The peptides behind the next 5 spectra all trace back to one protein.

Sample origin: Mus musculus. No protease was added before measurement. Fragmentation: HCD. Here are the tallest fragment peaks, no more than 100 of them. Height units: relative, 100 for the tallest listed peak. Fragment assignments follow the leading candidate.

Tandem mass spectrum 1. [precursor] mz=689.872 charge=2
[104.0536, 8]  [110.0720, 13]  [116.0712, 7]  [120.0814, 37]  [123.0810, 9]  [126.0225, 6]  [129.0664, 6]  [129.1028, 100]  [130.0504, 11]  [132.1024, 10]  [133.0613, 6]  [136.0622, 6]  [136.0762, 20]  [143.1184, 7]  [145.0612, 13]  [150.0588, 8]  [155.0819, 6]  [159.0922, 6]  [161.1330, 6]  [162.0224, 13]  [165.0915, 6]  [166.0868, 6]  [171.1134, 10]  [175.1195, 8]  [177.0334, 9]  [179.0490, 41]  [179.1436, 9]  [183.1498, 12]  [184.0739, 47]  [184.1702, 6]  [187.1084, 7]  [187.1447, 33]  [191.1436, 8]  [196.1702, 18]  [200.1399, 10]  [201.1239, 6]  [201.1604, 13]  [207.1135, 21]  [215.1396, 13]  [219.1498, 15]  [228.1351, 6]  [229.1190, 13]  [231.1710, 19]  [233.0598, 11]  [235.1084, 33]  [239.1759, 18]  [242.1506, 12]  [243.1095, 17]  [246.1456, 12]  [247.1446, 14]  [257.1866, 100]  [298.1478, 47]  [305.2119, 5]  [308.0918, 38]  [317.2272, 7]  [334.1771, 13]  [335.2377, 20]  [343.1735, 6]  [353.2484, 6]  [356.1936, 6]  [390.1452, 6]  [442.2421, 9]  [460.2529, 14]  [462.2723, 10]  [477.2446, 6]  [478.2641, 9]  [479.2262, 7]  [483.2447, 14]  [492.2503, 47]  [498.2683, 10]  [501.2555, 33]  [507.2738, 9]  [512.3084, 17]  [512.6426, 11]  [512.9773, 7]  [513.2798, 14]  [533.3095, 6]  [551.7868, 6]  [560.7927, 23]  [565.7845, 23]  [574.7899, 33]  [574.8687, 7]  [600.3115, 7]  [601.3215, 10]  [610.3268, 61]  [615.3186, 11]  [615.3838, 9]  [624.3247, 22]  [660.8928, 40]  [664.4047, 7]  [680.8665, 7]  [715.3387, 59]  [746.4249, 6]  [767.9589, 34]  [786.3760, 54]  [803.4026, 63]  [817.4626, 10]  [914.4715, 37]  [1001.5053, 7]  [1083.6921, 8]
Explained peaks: y1 +L at 132.10, y2 +V at 231.17, y6 at 664.40, b3 +RGE at 343.17, b4 +V at 442.24, b5 +A at 513.28, b6 +S at 600.31, b7 +D at 715.34, b8 +A at 786.38, b9 +K at 914.47, b10 +S at 1001.51, b10^2 at 501.26, b11^2 +F at 574.79, b12^2 +V at 624.32, y9-H2O^2 at 460.25, b10-H2O^2 at 492.25, b11-H2O^2 at 565.78, b12-H2O^2 at 615.32, precursor-H2O^2 at 680.87, internal SFV at 334.18, internal KSFV at 462.27, Imm-F at 120.08
Candidate: RGEVASDAKSFVL
ID confidence: firm

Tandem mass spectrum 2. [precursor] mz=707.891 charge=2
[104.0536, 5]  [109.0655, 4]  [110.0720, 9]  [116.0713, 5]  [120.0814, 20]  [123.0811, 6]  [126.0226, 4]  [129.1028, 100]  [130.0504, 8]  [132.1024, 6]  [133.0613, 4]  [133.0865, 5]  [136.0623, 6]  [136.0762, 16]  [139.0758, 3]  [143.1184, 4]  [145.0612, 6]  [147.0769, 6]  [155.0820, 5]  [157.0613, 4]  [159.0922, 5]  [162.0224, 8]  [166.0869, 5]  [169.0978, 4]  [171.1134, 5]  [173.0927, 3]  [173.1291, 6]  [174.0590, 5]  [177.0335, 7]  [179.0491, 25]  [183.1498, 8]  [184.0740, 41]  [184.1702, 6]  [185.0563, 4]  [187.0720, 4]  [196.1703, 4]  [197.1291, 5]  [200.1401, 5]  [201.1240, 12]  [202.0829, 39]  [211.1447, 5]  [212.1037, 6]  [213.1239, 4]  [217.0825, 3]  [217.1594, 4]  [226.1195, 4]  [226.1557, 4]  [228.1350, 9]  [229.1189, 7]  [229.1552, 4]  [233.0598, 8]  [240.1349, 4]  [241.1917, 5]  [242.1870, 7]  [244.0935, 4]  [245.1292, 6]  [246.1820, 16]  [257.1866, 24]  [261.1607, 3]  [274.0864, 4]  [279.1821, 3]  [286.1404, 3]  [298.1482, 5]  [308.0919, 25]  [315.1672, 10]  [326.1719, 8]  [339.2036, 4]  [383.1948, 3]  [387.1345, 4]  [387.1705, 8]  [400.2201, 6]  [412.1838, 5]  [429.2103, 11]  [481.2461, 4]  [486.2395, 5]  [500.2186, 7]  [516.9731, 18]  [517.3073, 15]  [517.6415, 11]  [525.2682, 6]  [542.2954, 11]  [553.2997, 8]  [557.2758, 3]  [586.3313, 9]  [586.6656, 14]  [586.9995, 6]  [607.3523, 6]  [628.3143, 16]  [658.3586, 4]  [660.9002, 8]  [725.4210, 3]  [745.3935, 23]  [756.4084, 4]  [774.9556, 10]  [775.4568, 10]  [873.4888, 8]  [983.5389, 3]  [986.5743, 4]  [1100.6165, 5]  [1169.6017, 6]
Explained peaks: y2 +KV at 246.18, y7 at 745.39, y8 +K at 873.49, y9 +L at 986.57, y10 +N at 1100.62, y11^2 +L at 607.35, b2 +SN at 202.08, b3 +L at 315.17, b4 +N at 429.21, b5 +L at 542.30, b11 at 1169.60, y2-NH3 at 229.16, b2-H2O at 184.07, b2-NH3 at 185.06, b4-NH3 at 412.18, b5-NH3 at 525.27, internal PGEC at 387.13, internal PGECL at 500.22, internal PGECLK at 628.31
Candidate: SNLNLKPGECLKV
ID confidence: firm

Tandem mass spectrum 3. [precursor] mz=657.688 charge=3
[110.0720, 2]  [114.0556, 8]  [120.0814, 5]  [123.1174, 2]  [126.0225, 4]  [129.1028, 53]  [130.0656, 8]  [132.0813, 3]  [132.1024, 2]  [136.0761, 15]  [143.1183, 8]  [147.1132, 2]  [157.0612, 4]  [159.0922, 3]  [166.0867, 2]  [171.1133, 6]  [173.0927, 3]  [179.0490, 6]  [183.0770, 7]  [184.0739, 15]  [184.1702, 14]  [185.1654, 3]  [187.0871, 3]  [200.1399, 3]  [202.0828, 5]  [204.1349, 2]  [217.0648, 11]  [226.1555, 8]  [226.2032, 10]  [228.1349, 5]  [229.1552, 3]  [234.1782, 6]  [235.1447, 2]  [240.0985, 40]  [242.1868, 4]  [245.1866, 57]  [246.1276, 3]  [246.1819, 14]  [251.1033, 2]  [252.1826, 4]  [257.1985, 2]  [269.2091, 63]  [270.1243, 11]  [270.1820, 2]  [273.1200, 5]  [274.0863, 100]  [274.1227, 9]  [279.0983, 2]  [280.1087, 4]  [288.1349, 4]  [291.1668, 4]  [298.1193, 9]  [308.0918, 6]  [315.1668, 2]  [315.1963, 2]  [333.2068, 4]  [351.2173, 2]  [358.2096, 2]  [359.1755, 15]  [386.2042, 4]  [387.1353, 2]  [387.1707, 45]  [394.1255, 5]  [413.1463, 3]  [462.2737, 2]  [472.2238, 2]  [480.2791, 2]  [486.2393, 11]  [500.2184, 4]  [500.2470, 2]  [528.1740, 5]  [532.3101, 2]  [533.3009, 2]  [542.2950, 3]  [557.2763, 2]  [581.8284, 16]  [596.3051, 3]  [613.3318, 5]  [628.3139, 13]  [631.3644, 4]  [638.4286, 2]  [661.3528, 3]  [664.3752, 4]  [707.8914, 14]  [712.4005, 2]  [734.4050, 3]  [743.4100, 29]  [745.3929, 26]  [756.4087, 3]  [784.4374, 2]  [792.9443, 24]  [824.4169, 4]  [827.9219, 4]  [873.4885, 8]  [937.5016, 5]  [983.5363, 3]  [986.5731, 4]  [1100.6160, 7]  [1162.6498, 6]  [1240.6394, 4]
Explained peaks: y2 +KV at 246.18, y4 +CL at 462.27, y7 +PGE at 745.39, y8 +K at 873.49, y9 +L at 986.57, y10 +N at 1100.62, y12^2 +NL at 664.38, y13^2 +S at 707.89, y14^2 +A at 743.41, y15^2 +V at 792.94, b1 +(+42.01)-A at 114.06, b2 +C at 217.06, b3 +G at 274.09, b4 +L at 387.17, b5 +V at 486.24, b6 +A at 557.28, y2-NH3 at 229.16, y10-NH3^2 at 542.30, y14-H2O^2 at 734.41, y15-NH3^2 at 784.44, a4 at 359.18, internal GLV at 270.18, internal ASN at 273.12, internal CGL at 274.12, internal SNL at 315.17, internal ASNL at 386.20, internal PGEC at 387.14, internal PGECL at 500.22, internal PGECLK at 628.31
Candidate: (+42.01)-ACGLVASNLNLKPGECLKV
ID confidence: firm

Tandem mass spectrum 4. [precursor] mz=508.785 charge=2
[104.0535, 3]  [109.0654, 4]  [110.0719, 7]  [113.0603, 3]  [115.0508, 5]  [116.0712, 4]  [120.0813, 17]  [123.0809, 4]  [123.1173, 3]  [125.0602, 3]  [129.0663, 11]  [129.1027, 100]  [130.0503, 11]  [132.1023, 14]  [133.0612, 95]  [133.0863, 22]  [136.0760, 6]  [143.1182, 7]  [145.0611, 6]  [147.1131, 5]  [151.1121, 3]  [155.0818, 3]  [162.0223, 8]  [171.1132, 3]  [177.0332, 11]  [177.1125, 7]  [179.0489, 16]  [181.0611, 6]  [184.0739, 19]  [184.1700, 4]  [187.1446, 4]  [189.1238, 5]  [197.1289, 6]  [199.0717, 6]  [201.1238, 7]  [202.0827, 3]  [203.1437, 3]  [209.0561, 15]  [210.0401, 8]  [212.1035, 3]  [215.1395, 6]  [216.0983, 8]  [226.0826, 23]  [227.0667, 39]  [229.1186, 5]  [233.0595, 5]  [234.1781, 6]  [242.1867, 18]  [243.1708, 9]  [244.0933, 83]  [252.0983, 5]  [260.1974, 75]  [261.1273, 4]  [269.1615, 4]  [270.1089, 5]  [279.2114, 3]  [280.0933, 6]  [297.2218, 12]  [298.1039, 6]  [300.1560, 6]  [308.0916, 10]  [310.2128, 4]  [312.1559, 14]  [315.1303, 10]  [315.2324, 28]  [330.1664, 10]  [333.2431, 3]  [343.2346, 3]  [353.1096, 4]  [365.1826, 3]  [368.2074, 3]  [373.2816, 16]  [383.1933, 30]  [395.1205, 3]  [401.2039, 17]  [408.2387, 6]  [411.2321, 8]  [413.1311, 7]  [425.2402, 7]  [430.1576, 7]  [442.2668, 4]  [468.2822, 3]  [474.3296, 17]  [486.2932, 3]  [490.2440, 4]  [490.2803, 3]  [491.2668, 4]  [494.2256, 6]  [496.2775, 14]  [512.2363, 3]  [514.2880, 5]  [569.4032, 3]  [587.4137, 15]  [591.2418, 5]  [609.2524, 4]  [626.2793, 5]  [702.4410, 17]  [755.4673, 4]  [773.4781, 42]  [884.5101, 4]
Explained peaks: y1 +L at 132.10, y2 +K at 260.20, y3 +I at 373.28, y4 +T at 474.33, y5 +L at 587.41, y6 +D at 702.44, y7 +A at 773.48, b2 +DQ at 244.09, b3 +A at 315.13, b4 +D at 430.16, y2-H2O at 242.19, y2-NH3 at 243.17, y5-H2O at 569.40, y7-H2O at 755.47, y8-NH3 at 884.51, y8-H2O^2 at 442.27, b2-H2O at 226.08, b2-NH3 at 227.07, b3-NH3 at 298.10, b4-NH3 at 413.13, b6-H2O at 626.28, a2 at 216.10, internal ADL at 300.16, internal DLT-H2O at 312.16, internal DLT at 330.17, internal TIK at 343.23, internal ADLT at 401.20
Candidate: DQADLTIKL
ID confidence: firm

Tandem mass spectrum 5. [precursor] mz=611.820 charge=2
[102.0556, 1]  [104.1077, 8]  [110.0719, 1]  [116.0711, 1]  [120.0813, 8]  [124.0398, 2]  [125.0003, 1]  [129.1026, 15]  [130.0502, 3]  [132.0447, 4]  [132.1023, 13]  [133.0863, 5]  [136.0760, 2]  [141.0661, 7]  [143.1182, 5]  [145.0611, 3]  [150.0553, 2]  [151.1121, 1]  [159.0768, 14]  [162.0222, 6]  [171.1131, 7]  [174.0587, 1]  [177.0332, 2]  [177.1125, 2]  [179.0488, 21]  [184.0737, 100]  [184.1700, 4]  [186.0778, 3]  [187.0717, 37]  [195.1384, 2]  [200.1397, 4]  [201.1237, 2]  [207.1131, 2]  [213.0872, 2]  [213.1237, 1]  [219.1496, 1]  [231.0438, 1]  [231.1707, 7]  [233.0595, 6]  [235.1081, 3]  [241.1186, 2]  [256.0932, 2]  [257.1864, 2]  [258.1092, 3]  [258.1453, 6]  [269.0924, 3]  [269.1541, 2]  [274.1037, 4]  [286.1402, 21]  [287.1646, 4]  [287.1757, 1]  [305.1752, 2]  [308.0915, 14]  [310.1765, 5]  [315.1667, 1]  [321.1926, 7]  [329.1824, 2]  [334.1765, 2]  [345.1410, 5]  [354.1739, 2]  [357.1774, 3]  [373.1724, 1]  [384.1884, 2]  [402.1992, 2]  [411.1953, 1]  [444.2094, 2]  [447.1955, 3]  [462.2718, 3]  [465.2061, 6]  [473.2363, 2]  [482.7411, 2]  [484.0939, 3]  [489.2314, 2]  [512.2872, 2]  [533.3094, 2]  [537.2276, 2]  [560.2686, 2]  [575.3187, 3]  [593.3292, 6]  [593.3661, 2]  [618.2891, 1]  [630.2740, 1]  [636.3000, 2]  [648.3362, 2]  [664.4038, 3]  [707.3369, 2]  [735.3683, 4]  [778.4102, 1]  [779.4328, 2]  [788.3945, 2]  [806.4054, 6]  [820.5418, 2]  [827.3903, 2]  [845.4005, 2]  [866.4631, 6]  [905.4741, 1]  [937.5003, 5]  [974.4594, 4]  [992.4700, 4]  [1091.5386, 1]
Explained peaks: y1 +L at 132.10, y2 +V at 231.17, y5 +KSF at 593.37, y6 +A at 664.40, y7 +D at 779.43, y8 +S at 866.46, y9 +A at 937.50, b2 +GE at 187.07, b3 +V at 286.14, b4 +A at 357.18, b5 +S at 444.21, b7 +DA at 630.27, b9 +KS at 845.40, b10 +F at 992.47, b11 +V at 1091.54, b9-H2O at 827.39, b10-H2O at 974.46, a2 at 159.08, a3 at 258.15, a4 at 329.18, internal ASD-H2O at 256.09, internal ASD at 274.10, internal DAK at 315.17, internal SFV at 334.18, internal ASDA at 345.14, internal VASD at 373.17, internal SDAK at 402.20, internal KSFV at 462.27, Imm-E at 102.06, Imm-F at 120.08
Candidate: GEVASDAKSFVL
ID confidence: firm

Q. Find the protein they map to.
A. Galectin-1 (Lgals1, P16045).

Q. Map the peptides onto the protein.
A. ACGLVASNLNLKPGECLKV (2-20), SNLNLKPGECLKV (8-20), RGEVASDAKSFVL (21-33), GEVASDAKSFVL (22-33), DQADLTIKL (93-101).

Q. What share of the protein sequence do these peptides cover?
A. 30% of the sequence (41 out of 135 residues).